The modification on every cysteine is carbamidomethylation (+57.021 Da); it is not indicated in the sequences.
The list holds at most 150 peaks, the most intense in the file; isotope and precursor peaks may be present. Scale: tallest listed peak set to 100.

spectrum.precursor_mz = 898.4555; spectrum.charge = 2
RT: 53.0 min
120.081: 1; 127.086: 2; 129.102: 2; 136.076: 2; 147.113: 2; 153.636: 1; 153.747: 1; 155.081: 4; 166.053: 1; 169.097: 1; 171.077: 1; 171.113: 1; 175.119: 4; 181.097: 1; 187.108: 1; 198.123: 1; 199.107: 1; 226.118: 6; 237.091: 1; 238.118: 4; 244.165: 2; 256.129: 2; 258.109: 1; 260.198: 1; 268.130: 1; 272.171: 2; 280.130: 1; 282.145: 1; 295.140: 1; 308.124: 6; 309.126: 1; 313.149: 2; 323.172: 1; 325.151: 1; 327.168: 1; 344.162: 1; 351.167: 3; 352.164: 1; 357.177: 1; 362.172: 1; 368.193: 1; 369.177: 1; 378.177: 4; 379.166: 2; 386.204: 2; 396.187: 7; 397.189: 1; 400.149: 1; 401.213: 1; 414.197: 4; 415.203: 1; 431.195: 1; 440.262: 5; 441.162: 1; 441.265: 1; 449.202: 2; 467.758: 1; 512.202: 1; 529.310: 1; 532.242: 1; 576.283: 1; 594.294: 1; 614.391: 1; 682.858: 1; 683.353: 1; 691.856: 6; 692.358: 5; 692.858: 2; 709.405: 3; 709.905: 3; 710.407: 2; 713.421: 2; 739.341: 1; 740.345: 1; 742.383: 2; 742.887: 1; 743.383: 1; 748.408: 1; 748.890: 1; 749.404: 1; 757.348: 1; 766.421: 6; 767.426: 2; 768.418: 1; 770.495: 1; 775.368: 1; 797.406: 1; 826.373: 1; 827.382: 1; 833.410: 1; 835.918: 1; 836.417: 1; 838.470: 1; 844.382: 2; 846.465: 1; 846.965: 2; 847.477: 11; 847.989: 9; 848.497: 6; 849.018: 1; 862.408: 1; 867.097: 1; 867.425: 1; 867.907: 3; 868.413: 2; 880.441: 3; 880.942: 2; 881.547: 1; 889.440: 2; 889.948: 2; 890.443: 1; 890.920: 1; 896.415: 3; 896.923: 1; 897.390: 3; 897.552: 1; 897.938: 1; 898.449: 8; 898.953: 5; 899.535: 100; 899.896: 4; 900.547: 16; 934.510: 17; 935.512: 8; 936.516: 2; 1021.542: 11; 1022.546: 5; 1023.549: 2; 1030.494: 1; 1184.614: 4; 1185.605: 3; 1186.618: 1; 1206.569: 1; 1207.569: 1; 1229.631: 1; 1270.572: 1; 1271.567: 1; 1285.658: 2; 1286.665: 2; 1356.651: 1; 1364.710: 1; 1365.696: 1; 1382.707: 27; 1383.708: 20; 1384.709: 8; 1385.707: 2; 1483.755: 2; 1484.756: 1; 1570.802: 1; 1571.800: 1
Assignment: GPASTPTYSPAPTQPAPR, 0.99
PTMs: none; Intensity explained: 48%; Species: Homo sapiens; Order taken from the database: G1-P2, P10-A11, P12-Q14, P15-A16
Fragment ions: 175.119: y1 | 272.171: y2 | 440.262: y4 | 766.421: y7 | 934.510: y9 | 467.758: y9++ | 1021.542: y10 | 1184.614: y11 | 1285.658: y12 | 1382.707: y13 | 691.856: y13++ | 1483.755: y14 | 742.383: y14++ | 1570.802: y15 | 155.081: b2 | 226.118: b3 | 313.149: b4 | 414.197: b5 | 775.368: b8 | 1030.494: b11 | 1356.651: b14 | 748.408: y7-H2O | 1364.710: y13-H2O | 682.858: y13-H2O++ | 295.140: b4-H2O | 396.187: b5-H2O | 594.294: b7-H2O | 757.348: b8-H2O | 844.382: b9-H2O | 127.086: a2 | 198.123: a3 | 386.204: a5 | 889.440: prec-H2O++ | 898.449: prec++ | 169.097: internal PA | 171.113: internal TP-CO | 181.097: internal TP-H2O | 199.107: internal TP | 238.118: internal PAS-H2O | 256.129: internal PAS | 327.168: internal PTQ | 344.162: internal PTY-H2O | 357.177: internal PAST | 362.172: internal PTY | 449.202: internal PTYS | 136.076: immonium Y | 397.189: b5-H2O isotope | 415.203: b5 isotope | 441.265: y4 isotope | 692.358: y13++ isotope | 692.858: y13++ 2nd isotope | 742.887: y14++ isotope | 743.383: y14++ 2nd isotope | 749.404: y7-H2O isotope | 767.426: y7 isotope | 889.948: prec-H2O++ isotope | 890.443: prec-H2O++ 2nd isotope | 898.953: prec++ isotope | 935.512: y9 isotope | 936.516: y9 2nd isotope | 1022.546: y10 isotope | 1023.549: y10 2nd isotope | 1286.665: y12 isotope | 1383.708: y13 isotope | 1384.709: y13 2nd isotope | 1385.707: y13 3rd isotope | 1484.756: y14 isotope | 1571.800: y15 isotope

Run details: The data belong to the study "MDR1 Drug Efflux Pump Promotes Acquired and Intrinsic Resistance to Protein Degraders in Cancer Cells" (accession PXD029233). The sample under study is from Homo sapiens. Conditions of this sample: strain: SUM159; material: cancer cells; resistance: MZ1-resistant; extract: total proteome. Protein cleavage by trypsin. The spectra were recorded with HCD fragmentation.